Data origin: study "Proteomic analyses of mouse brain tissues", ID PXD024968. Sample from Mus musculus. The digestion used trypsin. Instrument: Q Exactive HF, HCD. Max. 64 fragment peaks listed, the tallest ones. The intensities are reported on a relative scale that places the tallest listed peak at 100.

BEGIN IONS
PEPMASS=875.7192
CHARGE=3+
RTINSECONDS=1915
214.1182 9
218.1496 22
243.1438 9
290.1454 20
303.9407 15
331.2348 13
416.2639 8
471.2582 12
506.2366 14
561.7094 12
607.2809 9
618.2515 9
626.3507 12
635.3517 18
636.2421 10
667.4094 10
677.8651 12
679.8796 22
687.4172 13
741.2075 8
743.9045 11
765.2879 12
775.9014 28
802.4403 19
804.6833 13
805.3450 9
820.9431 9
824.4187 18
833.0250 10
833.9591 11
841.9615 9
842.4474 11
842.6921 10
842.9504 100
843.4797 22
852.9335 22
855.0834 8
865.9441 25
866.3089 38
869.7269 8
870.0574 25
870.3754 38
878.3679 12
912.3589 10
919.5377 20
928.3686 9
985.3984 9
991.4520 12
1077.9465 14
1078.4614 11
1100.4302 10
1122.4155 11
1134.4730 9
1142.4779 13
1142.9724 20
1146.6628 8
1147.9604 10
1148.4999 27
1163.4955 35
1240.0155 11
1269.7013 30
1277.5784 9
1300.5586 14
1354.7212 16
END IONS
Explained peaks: 214.12: b2 | 218.15: y2 | 331.23: y3 | 471.26: b4 | 561.71: b9 2+ | 618.25: b10 2+ | 687.42: y6 | 802.44: y7 | 804.68: y20 3+ | 842.69: y21 3+ | 869.73: prec-H2O 3+ | 870.06: prec-NH3 3+ | 912.36: b15 2+ | 928.37: b7 | 985.40: b8 | 1077.95: y18 2+ | 1122.42: b9 | 1142.48: y19 2+ | 1142.97: y19 2+ 13C | 1147.96: b19 2+ | 1240.02: b21 2+ | 1277.58: y11
Best match: VNKEC[Carbamidomethyl]C[Carbamidomethyl]HGDLLEC[Carbamidomethyl]ADDRAELAK, carrying a sodium ion in place of a proton (+21.982 Da) at an undetermined site
Probability: 0.90
Not ruled out: none